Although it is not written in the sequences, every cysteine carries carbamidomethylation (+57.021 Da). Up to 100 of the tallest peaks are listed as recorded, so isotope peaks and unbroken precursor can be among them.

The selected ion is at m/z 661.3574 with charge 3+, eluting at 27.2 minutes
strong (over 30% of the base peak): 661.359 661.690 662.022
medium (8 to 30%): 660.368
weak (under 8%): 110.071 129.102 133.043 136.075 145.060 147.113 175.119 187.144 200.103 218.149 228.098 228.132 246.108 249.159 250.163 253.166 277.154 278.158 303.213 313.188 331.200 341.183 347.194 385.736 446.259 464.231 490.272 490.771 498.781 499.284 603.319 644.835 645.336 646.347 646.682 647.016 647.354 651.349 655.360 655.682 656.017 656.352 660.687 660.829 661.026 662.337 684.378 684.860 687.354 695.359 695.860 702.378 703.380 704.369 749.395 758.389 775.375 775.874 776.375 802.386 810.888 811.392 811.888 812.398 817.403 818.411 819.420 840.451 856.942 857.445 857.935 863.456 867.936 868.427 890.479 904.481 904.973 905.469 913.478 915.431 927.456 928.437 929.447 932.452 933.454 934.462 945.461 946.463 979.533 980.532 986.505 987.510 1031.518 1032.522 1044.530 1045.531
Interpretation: IRSQMAAVEPERTPLQR
Confidence: firm
Modifications: none
Elemental formula: C83H144N28O26S
Theoretical neutral mass: 1981.0527 Da
Precursor error: -1.2 ppm
Explained intensity: 66%
Cleavages seen: 9 of 16
Precursor neutral mass: 1981.050 Da
Residues the ladder does not order: I1-R2, S3-Q4, M5-A6, V8-E9, P10-E11, T13-L15
Peak annotations:
175.119  y1
253.166  b2-NH3
385.736  y6++
490.272  y8-NH3++
490.771  y8-NH3++ isotope
498.781  y8++
499.284  y8++ isotope
655.360  parent-H2O+++
655.682  parent-NH3+++
656.017  parent-NH3+++ isotope
656.352  parent-NH3+++ 2nd isotope
661.359  parent+++
661.690  parent+++ isotope
662.022  parent+++ 2nd isotope
684.860  b12++
687.354  b6
749.395  y13++
758.389  b7
840.451  b15++
856.942  y15++
857.445  y15++ isotope
904.481  b16++
979.533  y8-NH3
980.532  y8-NH3 isotope
986.505  b9
987.510  b9 isotope
Further peaks fit a co-eluting peptide: YLVQDGAQVEAK, 2+, precursor 660.84. Ions: y1 147.113, y2 218.149, b2 277.154, y3 347.194, y4 446.259, y7 702.378, y8 817.403, y9 945.461, y10 1044.530

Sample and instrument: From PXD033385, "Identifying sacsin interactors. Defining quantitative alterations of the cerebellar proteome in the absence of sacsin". Species listed for the study: Homo sapiens and Mus musculus. Digested with trypsin. Fragmentation was carried out by HCD.